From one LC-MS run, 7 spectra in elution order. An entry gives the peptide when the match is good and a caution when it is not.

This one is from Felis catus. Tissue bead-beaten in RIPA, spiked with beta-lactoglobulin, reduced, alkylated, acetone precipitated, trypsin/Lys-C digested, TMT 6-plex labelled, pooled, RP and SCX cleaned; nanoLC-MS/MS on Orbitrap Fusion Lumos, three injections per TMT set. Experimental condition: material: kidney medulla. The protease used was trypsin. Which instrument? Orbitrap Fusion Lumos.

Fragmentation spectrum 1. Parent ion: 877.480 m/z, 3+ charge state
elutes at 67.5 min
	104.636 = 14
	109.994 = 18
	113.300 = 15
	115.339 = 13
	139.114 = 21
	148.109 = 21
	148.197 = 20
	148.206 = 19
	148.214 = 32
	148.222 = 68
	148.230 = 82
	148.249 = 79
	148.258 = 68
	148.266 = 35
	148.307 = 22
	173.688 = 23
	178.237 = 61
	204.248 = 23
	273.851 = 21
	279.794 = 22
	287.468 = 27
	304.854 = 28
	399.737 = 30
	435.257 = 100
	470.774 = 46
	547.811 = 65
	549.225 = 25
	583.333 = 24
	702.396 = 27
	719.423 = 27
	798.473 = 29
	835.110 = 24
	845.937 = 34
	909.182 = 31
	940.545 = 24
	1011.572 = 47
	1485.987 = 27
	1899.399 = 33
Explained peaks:
* 719.423 = y5
* 845.937 = y16 2+
* 798.473 = b5
* 940.545 = b7 +AA
* 1011.572 = b8 +A
* 702.396 = y5-NH3
Best match: [TMT6plex]-LAQQQAAATAAATAATNQQGSAK[TMT6plex] [toss-up]

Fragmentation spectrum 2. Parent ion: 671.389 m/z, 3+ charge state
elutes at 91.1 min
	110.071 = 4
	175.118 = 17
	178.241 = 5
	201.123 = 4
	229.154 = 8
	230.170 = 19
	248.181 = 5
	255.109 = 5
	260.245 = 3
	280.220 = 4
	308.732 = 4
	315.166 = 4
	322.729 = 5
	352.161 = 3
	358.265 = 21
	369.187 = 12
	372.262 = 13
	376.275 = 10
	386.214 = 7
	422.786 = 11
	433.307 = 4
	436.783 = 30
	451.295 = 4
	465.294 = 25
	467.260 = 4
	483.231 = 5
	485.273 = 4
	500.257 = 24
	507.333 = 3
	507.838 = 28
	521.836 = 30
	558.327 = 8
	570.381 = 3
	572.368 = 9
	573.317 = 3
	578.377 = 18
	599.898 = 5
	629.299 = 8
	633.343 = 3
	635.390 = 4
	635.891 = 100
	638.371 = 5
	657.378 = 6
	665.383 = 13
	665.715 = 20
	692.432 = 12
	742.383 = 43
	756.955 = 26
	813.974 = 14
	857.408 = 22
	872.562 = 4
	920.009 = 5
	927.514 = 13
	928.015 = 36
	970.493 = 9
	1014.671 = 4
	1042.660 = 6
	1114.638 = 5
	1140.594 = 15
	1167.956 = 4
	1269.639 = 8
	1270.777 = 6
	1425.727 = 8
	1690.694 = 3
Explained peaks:
* 175.118 = y1 +R
* 386.214 = y3 +PN
* 500.257 = y4 +N
* 629.299 = y5 +E
* 742.383 = y6 +I
* 857.408 = y7 +D
* 970.493 = y8 +I
* 1140.594 = y10 +GL
* 1269.639 = y11 +E
* 1425.727 = y13 +GV
* 322.729 = b2 2+ +[TMT6plex]-K[TMT6plex]G
* 372.262 = b3 2+ +V
* 872.562 = b4 +E
* 436.783 = b4 2+
* 465.294 = b5 2+ +G
* 1042.660 = b6 +L
* 521.836 = b6 2+
* 578.377 = b7 2+ +I
* 1270.777 = b8 +D
* 635.891 = b8 2+
* 692.432 = b9 2+ +I
* 756.955 = b10 2+ +E
* 813.974 = b11 2+ +N
* 369.187 = y3-NH3
* 483.231 = y4-NH3
* 1014.671 = a6
* 665.383 = prec-H2O 3+
* 665.715 = prec-NH3 3+
* 230.170 = cleaved tag
Best match: [TMT6plex]-K[TMT6plex]GVEGLIDIENPNR [near certain]
Modified residues: a TMT 6/10/11-plex tag on the N-terminus and a TMT 6/10/11-plex tag on K1
Theoretical neutral mass: 2011.1468 Da
Intensity explained: 68%
Bonds covered: 12 of 13
From protein: Casein kinase substrate phosphoprotein PP28 domain-containing protein (PDAP1, A0ABI7WC42)

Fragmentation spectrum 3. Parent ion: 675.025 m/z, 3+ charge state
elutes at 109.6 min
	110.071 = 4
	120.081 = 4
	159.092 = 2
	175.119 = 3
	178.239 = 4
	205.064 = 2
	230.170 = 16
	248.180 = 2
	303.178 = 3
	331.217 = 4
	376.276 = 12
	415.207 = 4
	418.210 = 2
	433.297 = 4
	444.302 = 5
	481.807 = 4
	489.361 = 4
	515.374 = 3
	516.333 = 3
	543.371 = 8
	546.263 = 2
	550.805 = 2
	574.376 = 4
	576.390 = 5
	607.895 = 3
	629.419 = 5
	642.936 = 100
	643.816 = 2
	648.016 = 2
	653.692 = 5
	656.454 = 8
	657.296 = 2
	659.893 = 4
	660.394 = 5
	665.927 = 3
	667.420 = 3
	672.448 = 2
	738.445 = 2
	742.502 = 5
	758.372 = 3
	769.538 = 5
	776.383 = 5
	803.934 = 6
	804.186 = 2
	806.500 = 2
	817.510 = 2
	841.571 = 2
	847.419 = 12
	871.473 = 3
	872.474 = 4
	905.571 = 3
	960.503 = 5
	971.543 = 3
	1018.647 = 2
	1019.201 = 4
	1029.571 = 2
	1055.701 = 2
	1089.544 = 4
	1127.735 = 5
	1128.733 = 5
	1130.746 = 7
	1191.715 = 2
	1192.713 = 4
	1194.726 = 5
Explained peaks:
* 376.276 = y1 +K[TMT6plex]
* 489.361 = y2 +L
* 576.390 = y3 +S
* 776.383 = b5
* 847.419 = b6 +A
* 960.503 = b7 +L
* 1089.544 = b8 +E
* 758.372 = b5-H2O
* 653.692 = prec-CH4SO 3+
* 230.170 = cleaved tag
Best match: [TMT6plex]-AC[Carbamidomethyl]VDTALENM[Oxidation]PSLK[TMT6plex] [very likely]
Modified residues: a TMT 6/10/11-plex tag on the N-terminus, carbamidomethylation on C2, oxidation on M10 and a TMT 6/10/11-plex tag on K14
Theoretical neutral mass: 2022.0531 Da
Intensity explained: 20%
Bonds covered: 7 of 13
From protein: Fatty acid synthase (FASN, A0ABI7YDG3)

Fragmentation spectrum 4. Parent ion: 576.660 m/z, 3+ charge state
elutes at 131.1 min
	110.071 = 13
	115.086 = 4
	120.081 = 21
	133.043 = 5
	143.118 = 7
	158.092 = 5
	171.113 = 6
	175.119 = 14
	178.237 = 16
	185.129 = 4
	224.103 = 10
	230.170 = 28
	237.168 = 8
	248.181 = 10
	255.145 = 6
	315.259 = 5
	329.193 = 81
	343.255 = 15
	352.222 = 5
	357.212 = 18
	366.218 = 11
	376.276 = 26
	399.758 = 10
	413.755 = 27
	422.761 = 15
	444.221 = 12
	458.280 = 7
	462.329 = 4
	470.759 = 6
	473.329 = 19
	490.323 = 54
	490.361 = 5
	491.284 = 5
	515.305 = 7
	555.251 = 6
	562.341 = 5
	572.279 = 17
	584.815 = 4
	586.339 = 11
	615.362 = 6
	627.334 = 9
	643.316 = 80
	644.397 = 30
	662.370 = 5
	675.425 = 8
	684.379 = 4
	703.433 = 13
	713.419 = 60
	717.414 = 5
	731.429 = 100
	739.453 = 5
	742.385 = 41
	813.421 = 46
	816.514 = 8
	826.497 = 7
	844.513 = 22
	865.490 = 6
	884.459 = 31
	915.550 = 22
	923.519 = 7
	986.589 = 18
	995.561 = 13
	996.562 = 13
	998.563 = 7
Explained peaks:
* 175.119 = y1 +R
* 329.193 = y3 +GP
* 444.221 = y4 +D
* 572.279 = y5 +Q
* 643.316 = y6 +A
* 742.385 = y7 +V
* 813.421 = y8 +A
* 884.459 = y9 +A
* 343.255 = b1 +[TMT6plex]-L
* 490.323 = b2 +F
* 644.397 = b4 +PG
* 731.429 = b5 +S
* 844.513 = b6 +L
* 915.550 = b7 +A
* 986.589 = b8 +A
* 158.092 = y1-NH3
* 255.145 = y2-NH3
* 555.251 = y5-NH3
* 713.419 = b5-H2O
* 826.497 = b6-H2O
* 315.259 = a1
* 462.329 = a2
* 703.433 = a5
* 816.514 = a6
* 143.118 = int(AV-CO)
* 171.113 = int(AV)
* 185.129 = int(LA)
* 120.081 = immonium F
* 230.170 = cleaved tag
Best match: [TMT6plex]-LFPGSLAAVAQDGPR [near certain]
Modified residues: a TMT 6/10/11-plex tag on the N-terminus
Theoretical neutral mass: 1726.9569 Da
Intensity explained: 70%
Bonds covered: 12 of 14
From protein: Nudix hydrolase domain-containing protein (NUDT14, A0ABI7X8C5)

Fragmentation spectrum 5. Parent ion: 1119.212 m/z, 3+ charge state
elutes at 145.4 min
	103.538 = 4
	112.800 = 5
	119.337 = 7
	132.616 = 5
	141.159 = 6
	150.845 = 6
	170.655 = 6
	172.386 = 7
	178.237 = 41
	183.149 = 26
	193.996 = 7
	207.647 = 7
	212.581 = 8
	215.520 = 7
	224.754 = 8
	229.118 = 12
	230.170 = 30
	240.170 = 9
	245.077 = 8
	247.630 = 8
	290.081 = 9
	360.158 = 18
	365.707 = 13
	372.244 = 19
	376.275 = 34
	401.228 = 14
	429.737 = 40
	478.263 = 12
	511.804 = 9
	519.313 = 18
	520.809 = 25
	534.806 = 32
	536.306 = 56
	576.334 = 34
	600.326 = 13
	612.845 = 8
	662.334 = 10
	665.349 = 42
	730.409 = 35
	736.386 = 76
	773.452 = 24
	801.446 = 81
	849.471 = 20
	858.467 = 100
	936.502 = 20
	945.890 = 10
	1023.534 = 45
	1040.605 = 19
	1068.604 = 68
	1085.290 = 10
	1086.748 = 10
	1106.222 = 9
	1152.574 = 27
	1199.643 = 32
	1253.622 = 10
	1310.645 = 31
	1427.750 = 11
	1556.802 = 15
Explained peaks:
* 376.275 = y1 +K[TMT6plex]
* 536.306 = y2 +C[Carbamidomethyl]
* 665.349 = y3 +E
* 736.386 = y4 +A
* 849.471 = y5 +L
* 936.502 = y6 +S
* 1023.534 = y7 +S
* 1152.574 = y8 +E
* 1253.622 = y9 +T
* 1310.645 = y10 +G
* 372.244 = b2 +[TMT6plex]-AA
* 519.313 = b3 +F
* 576.334 = b4 +G
* 730.409 = b6 +PG
* 801.446 = b7 +A
* 858.467 = b8 +G
* 1068.604 = b10 +PI
* 1199.643 = b11 +M
* 1427.750 = b13 +LD
* 1556.802 = b14 +E
* 773.452 = a7
* 1040.605 = a10
* 229.118 = int(LD)
* 245.077 = int(DE)
* 290.081 = int(EC[Carbamidomethyl])
* 360.158 = int(MLD)
* 230.170 = cleaved tag
Best match: [TMT6plex]-AAFGPGAGPIMLDEVEC[Carbamidomethyl]TGTESSLAEC[Carbamidomethyl]K[TMT6plex] [near certain]
Modified residues: a TMT 6/10/11-plex tag on the N-terminus, carbamidomethylation on C17, carbamidomethylation on C27 and a TMT 6/10/11-plex tag on K28
Theoretical neutral mass: 3354.6188 Da
Intensity explained: 70%
Bonds covered: 20 of 27
From protein: Galectin-3-binding protein (LGALS3BP, A0ABI7Y9R3)

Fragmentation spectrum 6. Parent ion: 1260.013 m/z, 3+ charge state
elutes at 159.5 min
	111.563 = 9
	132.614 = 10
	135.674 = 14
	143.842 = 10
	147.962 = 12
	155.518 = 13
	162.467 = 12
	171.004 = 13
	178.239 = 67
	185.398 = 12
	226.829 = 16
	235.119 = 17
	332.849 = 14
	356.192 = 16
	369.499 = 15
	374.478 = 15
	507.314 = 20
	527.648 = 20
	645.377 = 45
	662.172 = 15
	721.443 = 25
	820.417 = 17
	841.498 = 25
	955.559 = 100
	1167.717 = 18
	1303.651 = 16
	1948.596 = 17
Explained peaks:
* 507.314 = y2 +MK[TMT6plex]
* 721.443 = y4 +TI
* 955.559 = y6 +PH
* 1167.717 = y8 +IV
* 645.377 = b4
* 841.498 = b6 +PV
* 235.119 = int(PH)
* 356.192 = int(VQQ)
Best match: [TMT6plex]-TNLSPVSDC[Carbamidomethyl]VQQVVELLQEQNIVPHTIMK[TMT6plex] [toss-up]

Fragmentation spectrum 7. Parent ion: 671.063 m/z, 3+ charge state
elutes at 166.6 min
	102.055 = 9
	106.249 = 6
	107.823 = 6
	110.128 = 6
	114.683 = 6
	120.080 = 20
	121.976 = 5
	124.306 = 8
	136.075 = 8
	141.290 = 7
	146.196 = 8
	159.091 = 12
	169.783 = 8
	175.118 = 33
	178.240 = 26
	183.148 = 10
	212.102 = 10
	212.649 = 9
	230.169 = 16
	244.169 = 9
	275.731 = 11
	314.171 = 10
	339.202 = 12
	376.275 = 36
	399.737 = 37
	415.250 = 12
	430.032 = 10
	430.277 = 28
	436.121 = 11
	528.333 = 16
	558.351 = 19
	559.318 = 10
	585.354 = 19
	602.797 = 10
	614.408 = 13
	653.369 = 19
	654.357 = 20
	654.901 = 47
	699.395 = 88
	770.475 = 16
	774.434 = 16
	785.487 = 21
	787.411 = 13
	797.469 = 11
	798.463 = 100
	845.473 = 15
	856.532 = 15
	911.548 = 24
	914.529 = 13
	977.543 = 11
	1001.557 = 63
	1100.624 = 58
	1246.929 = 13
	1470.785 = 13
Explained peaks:
* 175.118 = y1 +R
* 430.277 = y4 +ALA
* 559.318 = y5 +E
* 785.487 = y7 +LL
* 914.529 = y8 +E
* 1001.557 = y9 +S
* 1100.624 = y10 +V
* 415.250 = b2 +[TMT6plex]-NA
* 528.333 = b3 +L
* 585.354 = b4 +G
* 699.395 = b5 +N
* 798.463 = b6 +V
* 911.548 = b7 +L
* 314.171 = int(LEA)
* 102.055 = immonium E
* 230.169 = cleaved tag
Best match: [TMT6plex]-NALGNVLVSELLEALAR [near certain]
Modified residues: a TMT 6/10/11-plex tag on the N-terminus
Theoretical neutral mass: 2010.1676 Da
Intensity explained: 49%
Bonds covered: 12 of 16
From protein: Enoyl-CoA hydratase domain containing 2 (ECHDC2, A0ABI7ZC36)